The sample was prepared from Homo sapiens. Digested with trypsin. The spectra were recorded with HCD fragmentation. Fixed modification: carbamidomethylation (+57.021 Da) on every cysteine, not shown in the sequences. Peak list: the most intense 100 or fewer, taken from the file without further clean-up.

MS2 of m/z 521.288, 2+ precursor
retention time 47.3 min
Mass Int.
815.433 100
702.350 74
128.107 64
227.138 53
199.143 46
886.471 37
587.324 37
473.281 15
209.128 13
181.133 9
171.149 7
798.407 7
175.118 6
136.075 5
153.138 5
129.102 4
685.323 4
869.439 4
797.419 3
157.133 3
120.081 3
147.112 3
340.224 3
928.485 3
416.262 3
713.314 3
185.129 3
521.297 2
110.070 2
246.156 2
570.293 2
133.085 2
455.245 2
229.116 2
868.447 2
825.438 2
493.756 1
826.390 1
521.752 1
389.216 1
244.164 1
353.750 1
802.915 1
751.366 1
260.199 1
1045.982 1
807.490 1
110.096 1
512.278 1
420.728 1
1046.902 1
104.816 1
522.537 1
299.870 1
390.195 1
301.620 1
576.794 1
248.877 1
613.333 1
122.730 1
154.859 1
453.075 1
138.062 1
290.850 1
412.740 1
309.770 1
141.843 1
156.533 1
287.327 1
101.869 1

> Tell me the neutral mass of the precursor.
The value is 1040.561 Da, the product of (m/z − 1.00728) and 2.

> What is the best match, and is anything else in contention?
[Acetyl]-LALDNGGLAR [near certain, 99%]

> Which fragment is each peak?
128.107 = a1, 157.133 = internal AL-CO, 175.118 = y1, 185.129 = internal AL, 199.143 = a2, 209.128 = b2-H2O, 227.138 = b2, 229.116 = internal LD, 246.156 = y2, 340.224 = b3, 416.262 = y4, 455.245 = b4, 473.281 = y5, 512.278 = precursor-H2O^2, 570.293 = y6-NH3, 587.324 = y6, 685.323 = y7-NH3, 702.350 = y7, 797.419 = y8-H2O, 798.407 = y8-NH3, 815.433 = y8, 869.439 = y9-NH3, 886.471 = y9

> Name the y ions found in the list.
y1, y2, y4, y5, y6, y7, y8 and y9.

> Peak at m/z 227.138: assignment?
Peak at m/z 227.138, assigned b2: the first 2 residues (LA), charge 1+.

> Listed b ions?
b2, b3 and b4.